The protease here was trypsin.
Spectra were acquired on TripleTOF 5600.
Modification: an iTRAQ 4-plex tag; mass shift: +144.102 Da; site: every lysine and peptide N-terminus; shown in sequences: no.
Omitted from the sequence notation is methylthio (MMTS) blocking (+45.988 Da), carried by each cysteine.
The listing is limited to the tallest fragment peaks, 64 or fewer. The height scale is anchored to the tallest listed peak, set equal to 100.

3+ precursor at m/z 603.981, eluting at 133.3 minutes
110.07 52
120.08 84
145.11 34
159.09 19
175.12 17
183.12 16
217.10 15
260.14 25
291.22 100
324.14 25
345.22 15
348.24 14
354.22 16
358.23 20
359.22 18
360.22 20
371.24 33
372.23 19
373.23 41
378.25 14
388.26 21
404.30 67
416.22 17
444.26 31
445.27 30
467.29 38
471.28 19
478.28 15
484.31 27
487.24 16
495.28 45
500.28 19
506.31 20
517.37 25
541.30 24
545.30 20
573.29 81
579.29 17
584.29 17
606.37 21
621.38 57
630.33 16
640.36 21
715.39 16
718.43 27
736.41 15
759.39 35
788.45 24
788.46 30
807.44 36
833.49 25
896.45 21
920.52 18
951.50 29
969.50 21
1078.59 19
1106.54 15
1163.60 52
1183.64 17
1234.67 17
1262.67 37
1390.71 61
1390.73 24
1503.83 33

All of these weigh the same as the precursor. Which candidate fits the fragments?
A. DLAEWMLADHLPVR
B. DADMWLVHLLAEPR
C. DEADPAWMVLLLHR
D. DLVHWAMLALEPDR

A, that is, DLAEWMLADHLPVR.

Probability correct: 99%
Interpreted peaks: 371.24: y(3); 621.38: y(5); 736.41: y(6); 807.44: y(7); 920.52: y(8); 260.14: b(1); 373.23: b(2); 444.26: b(3); 573.29: b(4); 759.39: b(5); 354.22: y(3)-NH3; 467.29: y(4)-NH3; 345.22: a(2); 545.30: a(4); 110.07: imm H; 159.09: imm W